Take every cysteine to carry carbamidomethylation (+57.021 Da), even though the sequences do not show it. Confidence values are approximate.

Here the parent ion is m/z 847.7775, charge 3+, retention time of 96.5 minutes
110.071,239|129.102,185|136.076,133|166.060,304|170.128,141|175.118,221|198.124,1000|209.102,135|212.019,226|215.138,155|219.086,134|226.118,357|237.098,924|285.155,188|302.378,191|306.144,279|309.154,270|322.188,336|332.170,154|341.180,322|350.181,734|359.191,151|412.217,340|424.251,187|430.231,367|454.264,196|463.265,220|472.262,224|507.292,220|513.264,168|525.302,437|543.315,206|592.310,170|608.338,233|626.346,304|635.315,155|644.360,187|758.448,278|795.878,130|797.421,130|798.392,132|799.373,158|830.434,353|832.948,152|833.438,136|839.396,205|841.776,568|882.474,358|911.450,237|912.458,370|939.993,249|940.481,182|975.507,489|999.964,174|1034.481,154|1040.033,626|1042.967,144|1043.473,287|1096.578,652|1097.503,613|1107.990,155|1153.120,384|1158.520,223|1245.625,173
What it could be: {"(+27.99)-HALLEADVAAHQDRIDGITIQAR": 0.85}
Elemental formula: C108H177N35O36
Precursor error: +0.4 ppm
Matched intensity: 44%
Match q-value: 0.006
Neutral mass: 2540.311 Da
Residues whose order the peaks leave open: A10-D16, G17-A22
What each peak is: {"110.071": "imm(H)", "166.060": "b1", "175.118": "y1", "209.102": "a2", "215.138": "internal IT", "219.086": "b2-H2O", "237.098": "b2", "322.188": "a3", "332.170": "b6^2+", "350.181": "b3", "463.265": "b4", "592.310": "b5", "758.448": "y7", "797.421": "y14^2+", "832.948": "y15^2+", "833.438": "y15^2+ M+1", "841.776": "prec-H2O^3+", "882.474": "y16^2+", "939.993": "y17^2+", "940.481": "y17^2+ M+1", "975.507": "y18^2+", "1040.033": "y19^2+", "1096.578": "y20^2+", "1153.120": "y21^2+"}

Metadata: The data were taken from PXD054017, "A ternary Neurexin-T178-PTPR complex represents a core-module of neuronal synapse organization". The study's record names Mus musculus and Rattus norvegicus. Sample conditions: material: brain membrane fraction; treatment: none (input membranes); method: Q Exactive HF-X, HCD top25. The protease used was trypsin. Fragmentation type: HCD.